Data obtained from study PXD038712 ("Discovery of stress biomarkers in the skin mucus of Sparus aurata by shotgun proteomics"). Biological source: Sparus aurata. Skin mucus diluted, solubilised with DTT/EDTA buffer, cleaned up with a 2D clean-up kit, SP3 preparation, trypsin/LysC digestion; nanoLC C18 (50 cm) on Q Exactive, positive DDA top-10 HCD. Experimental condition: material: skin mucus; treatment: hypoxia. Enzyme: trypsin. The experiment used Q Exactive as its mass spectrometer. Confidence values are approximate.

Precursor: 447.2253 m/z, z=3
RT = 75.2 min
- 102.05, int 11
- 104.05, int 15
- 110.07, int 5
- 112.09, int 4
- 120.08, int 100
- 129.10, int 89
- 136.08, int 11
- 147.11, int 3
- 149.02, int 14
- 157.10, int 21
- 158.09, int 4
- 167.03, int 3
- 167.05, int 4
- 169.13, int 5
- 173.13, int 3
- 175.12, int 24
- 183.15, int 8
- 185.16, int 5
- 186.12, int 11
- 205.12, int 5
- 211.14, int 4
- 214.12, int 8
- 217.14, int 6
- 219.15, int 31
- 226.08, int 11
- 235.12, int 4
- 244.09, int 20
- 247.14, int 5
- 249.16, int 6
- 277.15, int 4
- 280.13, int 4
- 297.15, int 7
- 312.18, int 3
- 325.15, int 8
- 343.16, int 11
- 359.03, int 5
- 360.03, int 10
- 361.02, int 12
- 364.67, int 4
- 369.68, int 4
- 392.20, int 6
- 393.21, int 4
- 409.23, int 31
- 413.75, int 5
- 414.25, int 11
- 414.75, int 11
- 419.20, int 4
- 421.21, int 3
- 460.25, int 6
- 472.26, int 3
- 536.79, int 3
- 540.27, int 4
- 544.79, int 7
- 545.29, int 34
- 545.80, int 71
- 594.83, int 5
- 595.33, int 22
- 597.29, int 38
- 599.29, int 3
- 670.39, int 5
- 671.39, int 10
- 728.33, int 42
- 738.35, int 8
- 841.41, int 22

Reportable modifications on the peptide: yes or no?
No.

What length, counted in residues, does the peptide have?
Residues: 12.

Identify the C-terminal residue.
Arginine, written R.

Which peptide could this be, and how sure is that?
#1 GVENVIMGMPHR (high, 99%)

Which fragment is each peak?
102.05 is Imm-E, 104.05 is Imm-M, 110.07 is Imm-H, 112.09 is Imm-R-NH3, 129.10 is a2+, 157.10 is b2+, 158.09 is y1-NH3+, 175.12 is y1+, 205.12 is y3++, 312.18 is y2+, 325.15 is int(VEN-H2O), 343.16 is int(VEN), 364.67 is y6++, 392.20 is y3-NH3+, 409.23 is y3+, 421.21 is y7++, 540.27 is y4+, 597.29 is y5+, 728.33 is y6+, 841.41 is y7+

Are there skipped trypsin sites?
Zero.

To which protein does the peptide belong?
2-oxoglutarate dehydrogenase complex component E1 (OGDH, A0A671TLQ0), residues 332 to 343.

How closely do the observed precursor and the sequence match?
+0.3 ppm, based on a calculated m/z of 447.2252.

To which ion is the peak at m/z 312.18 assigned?
At m/z 312.18 the ion is y2+, which denotes the last 2 residues (HR), charge 1+.